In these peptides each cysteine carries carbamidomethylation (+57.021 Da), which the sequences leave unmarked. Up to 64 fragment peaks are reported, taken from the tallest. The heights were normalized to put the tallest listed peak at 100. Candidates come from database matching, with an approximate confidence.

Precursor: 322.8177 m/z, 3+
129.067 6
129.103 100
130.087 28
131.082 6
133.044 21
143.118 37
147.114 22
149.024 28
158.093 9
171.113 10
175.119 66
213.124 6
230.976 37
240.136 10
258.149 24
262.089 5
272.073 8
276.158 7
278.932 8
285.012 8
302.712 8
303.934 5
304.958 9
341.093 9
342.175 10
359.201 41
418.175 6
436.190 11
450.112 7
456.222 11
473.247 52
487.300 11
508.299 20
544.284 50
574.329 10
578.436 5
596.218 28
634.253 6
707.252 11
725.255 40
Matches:
* LKECCEK 90%
Calculated mass: 965.4310 Da | Error: +0.2 ppm | Share of listed intensity explained: 39% | Bonds covered: 5 of 6 | Measured neutral mass: 965.431 Da | Order not shown by the fragments: L1-K2
Fragment assignments: 129.103 is y1-18; 130.087 is y1-17; 133.044 is immonium C(cam); 147.114 is y1; 258.149 is y2-18; 276.158 is y2; 418.175 is y3-18; 436.190 is y3; 450.112 is ECC internal; 596.218 is y4; 707.252 is y5-18; 725.255 is y5

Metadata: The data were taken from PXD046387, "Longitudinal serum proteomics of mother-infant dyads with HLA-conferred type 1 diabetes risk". The sample derives from Homo sapiens. Enzyme used for proteolysis: trypsin. Fragmentation was carried out by HCD, with Q Exactive HF as the instrument.